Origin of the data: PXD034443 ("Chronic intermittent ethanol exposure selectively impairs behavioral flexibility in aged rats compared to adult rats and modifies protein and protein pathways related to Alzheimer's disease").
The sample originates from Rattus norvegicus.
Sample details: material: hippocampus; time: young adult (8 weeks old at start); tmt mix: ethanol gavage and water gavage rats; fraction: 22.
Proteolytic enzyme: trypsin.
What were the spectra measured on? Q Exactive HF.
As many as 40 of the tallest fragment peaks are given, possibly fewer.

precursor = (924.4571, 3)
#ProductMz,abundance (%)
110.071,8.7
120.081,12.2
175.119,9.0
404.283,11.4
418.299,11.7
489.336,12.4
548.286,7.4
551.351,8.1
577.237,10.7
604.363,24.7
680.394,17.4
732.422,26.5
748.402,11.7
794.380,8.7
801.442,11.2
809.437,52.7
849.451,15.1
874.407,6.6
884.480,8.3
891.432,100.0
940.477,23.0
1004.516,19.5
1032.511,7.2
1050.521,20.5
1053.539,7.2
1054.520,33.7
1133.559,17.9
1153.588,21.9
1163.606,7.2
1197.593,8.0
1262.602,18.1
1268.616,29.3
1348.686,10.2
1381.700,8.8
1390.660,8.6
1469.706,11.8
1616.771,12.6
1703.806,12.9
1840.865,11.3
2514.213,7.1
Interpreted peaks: 175.119 y1 +R, 794.380 y6, 891.432 y7 +P, 1004.516 y8 +L, 1133.559 y9 +E, 1262.602 y10 +E, 1390.660 y11 +Q, 404.283 b1 +(tmtpro)-V, 551.351 b2 +F, 680.394 b3 +E, 809.437 b4 +E, 940.477 b5 +M, 1054.520 b6 +N, 1153.588 b7 +V, 1268.616 b8 +D, 1381.700 b9 +L, 577.237 y4-17, 874.407 y7-17, 120.081 immonium F
Peptide matches:
1. (tmtpro)-VFEEMNVDLQEELPSLW(diox)NSR: 0.85
PTMs: a TMTpro tag on the N-terminus and dioxidation on W17; Elemental formula: C115[13C]7H188N28[15N]2O41S; Monoisotopic mass: 2770.3445 Da; Precursor error: +1.8 ppm; Explained intensity: 62%; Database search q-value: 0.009; Species: Rattus norvegicus